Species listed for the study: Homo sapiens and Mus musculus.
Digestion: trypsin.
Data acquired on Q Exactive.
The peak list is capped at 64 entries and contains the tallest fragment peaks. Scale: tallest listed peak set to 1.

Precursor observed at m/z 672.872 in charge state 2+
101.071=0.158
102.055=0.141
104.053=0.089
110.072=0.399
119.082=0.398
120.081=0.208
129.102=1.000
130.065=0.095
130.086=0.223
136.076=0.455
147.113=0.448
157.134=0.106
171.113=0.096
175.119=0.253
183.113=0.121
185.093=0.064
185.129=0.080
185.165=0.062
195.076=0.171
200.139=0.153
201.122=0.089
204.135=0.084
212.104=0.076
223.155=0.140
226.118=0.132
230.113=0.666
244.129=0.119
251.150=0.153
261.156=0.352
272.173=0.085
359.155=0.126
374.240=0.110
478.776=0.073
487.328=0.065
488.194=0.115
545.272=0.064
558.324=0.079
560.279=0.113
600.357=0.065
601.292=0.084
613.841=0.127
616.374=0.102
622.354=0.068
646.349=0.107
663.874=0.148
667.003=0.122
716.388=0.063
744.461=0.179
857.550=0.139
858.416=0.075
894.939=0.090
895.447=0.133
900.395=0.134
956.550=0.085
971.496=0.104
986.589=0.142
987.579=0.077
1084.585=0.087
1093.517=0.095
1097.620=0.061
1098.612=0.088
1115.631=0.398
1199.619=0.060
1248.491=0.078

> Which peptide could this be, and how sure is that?
TQEELKELLNK (0.99)

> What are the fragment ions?
- y1 +K, 147.11
- y2 +N, 261.16
- y3 +L, 374.24
- y4 +L, 487.33
- y5 +E, 616.37
- y6 +K, 744.46
- y7 +L, 857.55
- y8 +E, 986.59
- y9 +E, 1115.63
- y9++, 558.32
- y10++ +Q, 622.35
- b2 +TQ, 230.11
- b3 +E, 359.16
- b4 +E, 488.19
- b5 +L, 601.29
- b7 +KE, 858.42
- b8 +L, 971.50
- b9 +L, 1084.59
- y1-H2O, 129.10
- y1-NH3, 130.09
- y2-NH3, 244.13
- y9-H2O, 1097.62
- y9-NH3, 1098.61
- y10-NH3++, 613.84
- b2-H2O, 212.10
- precursor-H2O++, 663.87
- Q immonium, 101.07
- E immonium, 102.06

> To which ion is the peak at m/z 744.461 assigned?
m/z 744.461: y6, the last 6 residues (KELLNK), charge 1+.

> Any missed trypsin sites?
1 missed, following K6.

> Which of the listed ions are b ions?
b2, b3, b4, b5, b7, b8 and b9.

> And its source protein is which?
Lysine-specific histone demethylase 1A (KDM1A, O60341, Homo sapiens), residues 437 to 447 (not unique: other genes encoding it, 1).